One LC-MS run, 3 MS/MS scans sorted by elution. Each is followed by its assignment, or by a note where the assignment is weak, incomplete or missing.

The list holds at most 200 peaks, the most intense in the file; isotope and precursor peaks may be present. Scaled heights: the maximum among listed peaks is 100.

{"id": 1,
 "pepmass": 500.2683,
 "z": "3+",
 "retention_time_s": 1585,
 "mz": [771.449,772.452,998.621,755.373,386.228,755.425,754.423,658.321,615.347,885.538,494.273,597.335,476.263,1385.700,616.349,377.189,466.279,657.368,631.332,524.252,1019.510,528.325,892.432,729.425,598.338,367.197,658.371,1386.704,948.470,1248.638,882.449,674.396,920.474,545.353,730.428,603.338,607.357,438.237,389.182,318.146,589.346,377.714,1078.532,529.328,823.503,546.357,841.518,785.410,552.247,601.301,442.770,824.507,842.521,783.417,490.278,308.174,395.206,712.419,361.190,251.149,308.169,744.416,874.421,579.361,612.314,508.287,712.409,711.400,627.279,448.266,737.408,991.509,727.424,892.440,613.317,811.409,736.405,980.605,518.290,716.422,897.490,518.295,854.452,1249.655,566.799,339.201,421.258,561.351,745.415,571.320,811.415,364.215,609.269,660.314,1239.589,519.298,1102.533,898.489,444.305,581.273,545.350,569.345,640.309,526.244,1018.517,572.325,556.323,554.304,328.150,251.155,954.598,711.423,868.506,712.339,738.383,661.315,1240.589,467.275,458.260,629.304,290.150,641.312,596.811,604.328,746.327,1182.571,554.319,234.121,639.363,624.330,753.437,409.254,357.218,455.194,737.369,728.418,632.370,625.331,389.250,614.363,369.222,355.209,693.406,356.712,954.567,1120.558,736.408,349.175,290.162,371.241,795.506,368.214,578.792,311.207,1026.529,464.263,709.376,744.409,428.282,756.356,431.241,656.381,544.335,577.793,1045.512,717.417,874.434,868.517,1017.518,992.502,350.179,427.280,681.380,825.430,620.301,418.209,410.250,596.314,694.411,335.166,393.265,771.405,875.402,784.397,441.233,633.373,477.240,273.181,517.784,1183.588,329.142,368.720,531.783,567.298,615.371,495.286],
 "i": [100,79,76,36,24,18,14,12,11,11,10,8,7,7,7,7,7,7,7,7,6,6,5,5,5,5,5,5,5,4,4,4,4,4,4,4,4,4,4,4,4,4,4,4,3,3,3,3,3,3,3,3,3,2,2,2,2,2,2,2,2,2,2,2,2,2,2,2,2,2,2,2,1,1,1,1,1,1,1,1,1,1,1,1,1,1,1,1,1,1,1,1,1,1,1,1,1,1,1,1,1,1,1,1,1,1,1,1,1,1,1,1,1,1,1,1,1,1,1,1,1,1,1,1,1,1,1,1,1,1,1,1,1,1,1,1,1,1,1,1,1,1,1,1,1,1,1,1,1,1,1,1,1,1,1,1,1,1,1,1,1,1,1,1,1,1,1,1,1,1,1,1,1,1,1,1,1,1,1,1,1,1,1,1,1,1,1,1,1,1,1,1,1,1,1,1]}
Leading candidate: IHGLSVHPGYAYGK
Conf.: secure, 99%
Modified residues: none
Source protein: Peptidase T (pepT, A0A3M7TBY1)
Precursor neutral mass: 1497.783 Da
Peak assignments:
y3 +YGK: 367.197
y4 +A: 438.237
y5 +Y: 601.301
y6 +G: 658.321
y7 +P: 755.373
y8 +H: 892.432
y9 +V: 991.509
y10 +S: 1078.532
y11++ +L: 596.314
y12 +G: 1248.638
y13 +H: 1385.700
b2 +IH: 251.149
b3 +G: 308.169
b4 +L: 421.258
b5 +S: 508.287
b6 +V: 607.357
b7 +H: 744.416
b11++: 566.799
y8-NH3: 875.402
b3-H2O: 290.162
b5-H2O: 490.278
b6-H2O: 589.346
a4: 393.265
a6: 579.361
a7: 716.422
b11++ isotope: 567.298
b7 isotope: 745.415
y13 isotope: 1386.704

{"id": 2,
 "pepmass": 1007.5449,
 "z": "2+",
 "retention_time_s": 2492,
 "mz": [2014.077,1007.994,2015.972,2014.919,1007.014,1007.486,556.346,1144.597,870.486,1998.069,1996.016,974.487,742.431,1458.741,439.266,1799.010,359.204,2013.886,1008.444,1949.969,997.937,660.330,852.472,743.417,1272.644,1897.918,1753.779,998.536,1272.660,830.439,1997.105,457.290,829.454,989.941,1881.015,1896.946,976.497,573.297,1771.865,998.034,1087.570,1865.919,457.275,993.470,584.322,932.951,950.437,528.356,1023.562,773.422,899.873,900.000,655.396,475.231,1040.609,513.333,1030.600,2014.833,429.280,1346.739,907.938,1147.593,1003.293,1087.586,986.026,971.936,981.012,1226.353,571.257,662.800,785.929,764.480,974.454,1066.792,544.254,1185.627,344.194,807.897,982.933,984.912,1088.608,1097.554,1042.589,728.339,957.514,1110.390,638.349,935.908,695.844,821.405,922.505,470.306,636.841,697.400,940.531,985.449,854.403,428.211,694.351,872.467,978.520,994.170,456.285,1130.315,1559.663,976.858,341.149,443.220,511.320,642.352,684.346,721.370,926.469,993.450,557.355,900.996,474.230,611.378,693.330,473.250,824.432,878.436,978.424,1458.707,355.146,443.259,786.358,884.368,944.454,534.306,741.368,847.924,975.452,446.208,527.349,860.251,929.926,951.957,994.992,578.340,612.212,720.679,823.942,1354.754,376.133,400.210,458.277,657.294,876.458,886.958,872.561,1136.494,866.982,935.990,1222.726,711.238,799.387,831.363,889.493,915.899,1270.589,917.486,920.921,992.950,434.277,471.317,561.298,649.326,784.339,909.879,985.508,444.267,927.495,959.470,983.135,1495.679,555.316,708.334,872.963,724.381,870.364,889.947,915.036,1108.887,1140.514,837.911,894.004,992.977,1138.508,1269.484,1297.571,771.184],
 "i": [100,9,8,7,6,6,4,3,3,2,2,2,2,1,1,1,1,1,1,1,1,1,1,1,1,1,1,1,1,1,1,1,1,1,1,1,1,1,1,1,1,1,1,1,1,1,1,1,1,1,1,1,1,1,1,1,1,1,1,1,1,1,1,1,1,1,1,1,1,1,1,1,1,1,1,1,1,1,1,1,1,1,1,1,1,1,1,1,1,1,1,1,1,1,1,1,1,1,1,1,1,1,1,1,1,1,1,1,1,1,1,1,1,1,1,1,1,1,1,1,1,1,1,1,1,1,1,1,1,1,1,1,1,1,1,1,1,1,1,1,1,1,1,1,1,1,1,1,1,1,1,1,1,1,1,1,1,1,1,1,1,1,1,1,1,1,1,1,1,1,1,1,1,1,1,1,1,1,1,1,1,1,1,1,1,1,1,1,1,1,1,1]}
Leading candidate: TNKLVWQGIGSGISVDSPR
Conf.: probable, 90%
Modified residues: none
Precursor neutral mass: 2013.075 Da
Peak assignments:
y3 +SPR: 359.204
y4 +D: 474.230
y5 +V: 573.297
y6 +S: 660.330
y7 +I: 773.422
y8 +G: 830.439
y10 +GS: 974.487
y11 +I: 1087.570
y12 +G: 1144.597
y13 +Q: 1272.660
y13++: 636.841
y14 +W: 1458.741
y17 +KLV: 1799.010
y17++: 900.000
b3 +TNK: 344.194
b4 +L: 457.275
b5 +V: 556.346
b6 +W: 742.431
b7 +Q: 870.486
b8 +G: 927.495
b13: 1354.754
b4-H2O: 439.266
b7-H2O: 852.472
b9-NH3: 1023.562
b11-NH3++: 584.322
a4: 429.280
a5: 528.356
precursor-H2O++: 998.536
precursor: 2014.077
b4 isotope: 458.277

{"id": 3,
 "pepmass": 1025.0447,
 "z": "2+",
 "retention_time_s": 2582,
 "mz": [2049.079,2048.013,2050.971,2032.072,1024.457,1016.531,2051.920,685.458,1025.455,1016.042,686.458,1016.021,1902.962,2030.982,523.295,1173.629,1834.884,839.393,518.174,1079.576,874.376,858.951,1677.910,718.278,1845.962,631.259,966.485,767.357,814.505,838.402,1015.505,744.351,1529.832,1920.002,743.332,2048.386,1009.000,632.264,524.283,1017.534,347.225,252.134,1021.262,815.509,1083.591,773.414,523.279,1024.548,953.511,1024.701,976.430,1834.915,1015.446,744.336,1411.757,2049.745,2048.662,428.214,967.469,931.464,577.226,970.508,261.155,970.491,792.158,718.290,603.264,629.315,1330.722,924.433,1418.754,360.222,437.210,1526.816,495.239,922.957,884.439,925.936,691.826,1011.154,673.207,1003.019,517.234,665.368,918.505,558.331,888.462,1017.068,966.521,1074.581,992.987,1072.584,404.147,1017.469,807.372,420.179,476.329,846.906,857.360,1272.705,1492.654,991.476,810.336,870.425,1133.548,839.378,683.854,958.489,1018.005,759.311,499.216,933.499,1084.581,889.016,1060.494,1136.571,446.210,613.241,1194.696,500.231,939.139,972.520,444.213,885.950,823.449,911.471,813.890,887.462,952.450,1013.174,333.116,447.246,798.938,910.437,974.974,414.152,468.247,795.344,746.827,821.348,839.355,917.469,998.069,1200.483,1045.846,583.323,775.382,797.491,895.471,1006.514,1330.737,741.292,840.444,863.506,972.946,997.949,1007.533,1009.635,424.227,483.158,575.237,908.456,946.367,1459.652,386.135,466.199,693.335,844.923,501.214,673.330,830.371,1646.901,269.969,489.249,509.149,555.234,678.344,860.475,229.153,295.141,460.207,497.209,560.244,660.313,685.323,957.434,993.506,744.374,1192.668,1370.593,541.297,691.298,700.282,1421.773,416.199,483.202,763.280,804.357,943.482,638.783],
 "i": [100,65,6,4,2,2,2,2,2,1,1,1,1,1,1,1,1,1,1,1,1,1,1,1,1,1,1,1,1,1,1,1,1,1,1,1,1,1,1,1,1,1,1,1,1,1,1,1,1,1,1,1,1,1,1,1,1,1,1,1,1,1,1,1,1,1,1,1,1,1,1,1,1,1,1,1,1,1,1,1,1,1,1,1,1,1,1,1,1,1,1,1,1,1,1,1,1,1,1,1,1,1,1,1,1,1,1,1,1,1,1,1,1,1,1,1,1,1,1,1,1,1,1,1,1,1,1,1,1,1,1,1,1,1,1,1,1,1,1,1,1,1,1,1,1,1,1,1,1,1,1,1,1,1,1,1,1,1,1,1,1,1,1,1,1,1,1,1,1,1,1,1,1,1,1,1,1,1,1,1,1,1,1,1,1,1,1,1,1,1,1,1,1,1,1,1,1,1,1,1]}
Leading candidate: ELEEKDLLLKAEDYVNK
Conf.: uncertain, 60%
Precursor neutral mass: 2048.075 Da
Peak assignments:
y2 +NK: 261.155
y3 +V: 360.222
y4 +Y: 523.295
y6 +ED: 767.357
y7 +A: 838.402
y8 +K: 966.485
y9 +L: 1079.576
y10 +L: 1192.668
y14: 1677.910
y16 +LE: 1920.002
b4: 501.214
b5 +K: 629.315
b6 +D: 744.351
b8 +LL: 970.508
b9 +L: 1083.591
b12 +KAE: 1411.757
b13 +D: 1526.816
b16 +YVN: 1902.962
y15-NH3++: 895.471
b4-H2O: 483.202
b15-H2O++: 885.950
b16-NH3++: 943.482
precursor-H2O++: 1016.042
precursor-NH3++: 1016.531
precursor: 2049.079

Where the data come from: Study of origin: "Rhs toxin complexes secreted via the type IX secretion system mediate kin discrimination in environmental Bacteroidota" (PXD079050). In terms of species, the sample is from Chryseobacterium nematophagum. Conditions of this sample: material: culture supernatant (secreted proteins); time: overnight culture; extract: TCA precipitation. Proteolysis was carried out with trypsin. The mass spectrometer was timsTOF HT.